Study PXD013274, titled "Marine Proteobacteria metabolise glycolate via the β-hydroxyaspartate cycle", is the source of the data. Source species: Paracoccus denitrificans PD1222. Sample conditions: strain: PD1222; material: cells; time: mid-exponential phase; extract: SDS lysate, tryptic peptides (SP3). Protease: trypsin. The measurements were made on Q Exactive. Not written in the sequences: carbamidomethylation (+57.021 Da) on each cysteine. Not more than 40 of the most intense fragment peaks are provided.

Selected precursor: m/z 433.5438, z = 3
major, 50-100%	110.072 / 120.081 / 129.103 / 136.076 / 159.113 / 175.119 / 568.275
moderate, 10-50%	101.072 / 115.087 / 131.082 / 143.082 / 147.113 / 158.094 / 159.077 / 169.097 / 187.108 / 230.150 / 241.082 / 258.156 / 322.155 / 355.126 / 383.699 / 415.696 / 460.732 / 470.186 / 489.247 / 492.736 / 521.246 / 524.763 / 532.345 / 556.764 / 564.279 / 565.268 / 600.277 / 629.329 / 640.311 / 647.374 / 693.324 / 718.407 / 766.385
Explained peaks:
  110.072 imm H
  131.082 int(SA-CO)
  158.094 y1-NH3
  159.077 int(SA)
  159.113 a2
  169.097 b2-H2O
  175.119 y1
  187.108 b2
  230.150 a3
  258.156 y2-CH4SO
  322.155 y2
  383.699 y6-CH4SO++
  415.696 y6++
  460.732 y8-CH4SO++
  489.247 b10++
  492.736 y8++
  521.246 y9++
  524.763 y10-CH4SO++
  556.764 y10++
  564.279 y4
  600.277 y11++
  629.329 y5-CH4SO
  693.324 y5
  766.385 y6-CH4SO
Top hit: VSAGPGHEIEM(+15.99)R (very strong, 99%)
Chemical formula: C53H87N17O19S; Monoisotopic mass: 1297.6085 Da; Precursor mass error: +0.8 ppm; Matched intensity: 60%; Bond coverage: 9 of 11; From protein: DUF1285 domain-containing protein (Pden_3900, A1B8X2)